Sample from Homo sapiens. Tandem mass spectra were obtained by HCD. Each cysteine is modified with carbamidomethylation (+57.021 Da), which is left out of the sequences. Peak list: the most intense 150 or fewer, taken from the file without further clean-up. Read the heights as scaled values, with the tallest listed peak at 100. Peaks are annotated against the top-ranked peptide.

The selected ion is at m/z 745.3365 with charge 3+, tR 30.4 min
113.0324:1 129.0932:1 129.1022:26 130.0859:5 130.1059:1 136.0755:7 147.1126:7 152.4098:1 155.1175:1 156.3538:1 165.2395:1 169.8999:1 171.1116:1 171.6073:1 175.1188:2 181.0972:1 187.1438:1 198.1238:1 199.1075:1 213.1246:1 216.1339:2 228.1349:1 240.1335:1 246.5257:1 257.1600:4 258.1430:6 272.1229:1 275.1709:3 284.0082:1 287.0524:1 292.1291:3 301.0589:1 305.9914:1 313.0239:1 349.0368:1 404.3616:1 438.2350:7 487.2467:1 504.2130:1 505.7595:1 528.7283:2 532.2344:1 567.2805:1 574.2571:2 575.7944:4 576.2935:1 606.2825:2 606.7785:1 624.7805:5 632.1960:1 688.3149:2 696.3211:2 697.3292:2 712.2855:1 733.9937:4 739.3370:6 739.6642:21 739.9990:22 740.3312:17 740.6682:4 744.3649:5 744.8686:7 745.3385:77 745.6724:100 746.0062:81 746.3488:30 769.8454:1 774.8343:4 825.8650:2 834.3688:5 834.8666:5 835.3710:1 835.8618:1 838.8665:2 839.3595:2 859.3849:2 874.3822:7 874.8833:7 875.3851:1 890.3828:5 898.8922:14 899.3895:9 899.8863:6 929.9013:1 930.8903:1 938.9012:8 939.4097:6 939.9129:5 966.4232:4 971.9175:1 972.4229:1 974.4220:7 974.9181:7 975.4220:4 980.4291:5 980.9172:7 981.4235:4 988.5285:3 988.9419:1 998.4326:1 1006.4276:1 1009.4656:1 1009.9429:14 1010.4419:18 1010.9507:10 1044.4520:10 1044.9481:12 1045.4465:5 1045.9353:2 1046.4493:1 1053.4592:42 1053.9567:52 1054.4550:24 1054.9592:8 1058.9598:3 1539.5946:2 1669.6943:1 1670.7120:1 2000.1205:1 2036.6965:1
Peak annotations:
m/z 745.6724: prec+++ isotope
m/z 746.0062: prec+++ 2nd isotope
m/z 745.3385: prec+++
m/z 1053.9567: y18++ isotope
m/z 1053.4592: y18++
m/z 129.1022: y1-H2O+
m/z 1054.4550: y18++ 2nd isotope
m/z 739.9990: prec-NH3+++ isotope
m/z 739.6642: prec-NH3+++
m/z 1010.4419: y17++ isotope
m/z 740.3312: prec-NH3+++ 2nd isotope
m/z 1009.9429: y17++
m/z 898.8922: b16++
m/z 1044.9481: b18++ isotope
m/z 1044.4520: b18++
m/z 1010.9507: y17++ 2nd isotope
m/z 899.3895: b16++ isotope
m/z 938.9012: y15++
m/z 1054.9592: y18++ 3rd isotope
m/z 136.0755: Y immonium
m/z 974.4220: y16++
m/z 438.2350: y3+
m/z 874.8833: y14++ isotope
m/z 147.1126: y1+
m/z 974.9181: y16++ isotope
m/z 874.3822: y14++
m/z 939.4097: y15++ isotope
m/z 258.1430: y2-NH3+
m/z 739.3370: prec-H2O+++
m/z 899.8863: b16++ 2nd isotope
m/z 1045.4465: b18++ 2nd isotope
m/z 834.3688: b15++
m/z 834.8666: b15++ isotope
m/z 890.3828: b16-NH3++
m/z 939.9129: y15++ 2nd isotope
m/z 130.0859: y1-NH3+
m/z 980.4291: b17++
m/z 774.8343: y12++
m/z 975.4220: y16++ 2nd isotope
m/z 740.6682: prec-NH3+++ 3rd isotope
m/z 257.1600: y2-H2O+
m/z 292.1291: int YQ
m/z 275.1709: y2+
m/z 216.1339: b2+
m/z 838.8665: y13++
m/z 825.8650: b15-NH3++
m/z 688.3149: b13++
m/z 859.3849: y6+
m/z 696.3211: y5+
m/z 929.9013: y15-H2O++
m/z 875.3851: y14++ 2nd isotope
m/z 198.1238: b2-H2O+
m/z 769.8454: b14++
m/z 567.2805: y4+
m/z 487.2467: b5+
m/z 971.9175: b17-NH3++
m/z 199.1075: b2-NH3+
m/z 835.3710: b15++ 2nd isotope
m/z 972.4229: b17-NH3++ isotope
m/z 272.1229: int AAE
m/z 130.1059: y1-H2O+ isotope
Rank 1: KSAAEAQGMSREEYEEYQK
Conf.: 0.99
Elemental formula: C93H144N26O36S
Theoretical neutral mass: 2232.9957 Da
Precursor error: -3.6 ppm
From protein: Complexin-3 (CPLX3, Q8WVH0)
Stretches of unproven order: G8-E13